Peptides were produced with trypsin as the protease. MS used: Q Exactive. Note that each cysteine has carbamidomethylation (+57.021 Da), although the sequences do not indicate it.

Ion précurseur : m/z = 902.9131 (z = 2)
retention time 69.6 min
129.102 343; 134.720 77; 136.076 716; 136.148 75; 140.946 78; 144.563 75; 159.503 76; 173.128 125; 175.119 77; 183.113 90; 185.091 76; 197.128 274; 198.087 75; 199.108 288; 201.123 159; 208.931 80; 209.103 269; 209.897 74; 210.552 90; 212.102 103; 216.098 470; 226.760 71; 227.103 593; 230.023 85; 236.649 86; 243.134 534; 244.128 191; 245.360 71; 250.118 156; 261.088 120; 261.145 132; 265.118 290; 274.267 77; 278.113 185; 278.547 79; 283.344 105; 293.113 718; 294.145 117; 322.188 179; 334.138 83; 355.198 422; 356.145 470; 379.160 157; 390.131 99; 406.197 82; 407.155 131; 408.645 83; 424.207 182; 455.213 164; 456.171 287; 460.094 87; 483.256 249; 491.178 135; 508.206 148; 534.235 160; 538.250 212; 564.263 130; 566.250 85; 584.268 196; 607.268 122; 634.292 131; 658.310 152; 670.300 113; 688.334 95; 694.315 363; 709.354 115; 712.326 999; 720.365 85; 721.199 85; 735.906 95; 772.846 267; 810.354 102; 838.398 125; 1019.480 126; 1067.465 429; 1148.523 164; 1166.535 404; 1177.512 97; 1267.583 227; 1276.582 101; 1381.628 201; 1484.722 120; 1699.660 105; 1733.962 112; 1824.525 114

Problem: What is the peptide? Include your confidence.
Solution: GGDPEKQPEEVTNYEI (confidence 0.99)

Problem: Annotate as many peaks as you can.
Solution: 136.08 imm Y; 243.13 y2-H2O; 261.15 y2; 355.20 PEK internal; 356.15 PEE internal; 379.16 TNY internal; 406.20 y3-H2O; 407.16 NYE internal; 424.21 y3; 455.21 PEEV internal; 456.17 b5; 483.26 PEKQ internal; 508.21 TNYE internal; 534.24 b10 2+; 538.25 y4; 584.27 b6; 634.29 b12 2+; 670.30 PEEVTN internal; 694.32 b7-H2O; 709.35 PEKQPE internal; 712.33 b7; 772.85 b14 2+; 1067.47 b10; 1148.52 b11-H2O; 1166.54 b11; 1267.58 b12; 1381.63 b13

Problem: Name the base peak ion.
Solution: The peak at m/z 712.326 comes from b7, that is, the first 7 residues (GGDPEKQ), charge 1+.

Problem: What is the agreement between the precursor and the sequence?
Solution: Theoretical m/z 902.9154; mass error -2.6 ppm.

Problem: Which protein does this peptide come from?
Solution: NADH dehydrogenase [ubiquinone] 1 beta subcomplex subunit 8, mitochondrial (A0A8P4FUX1), residues 182 to 197 (other genes whose proteins hold it: 1).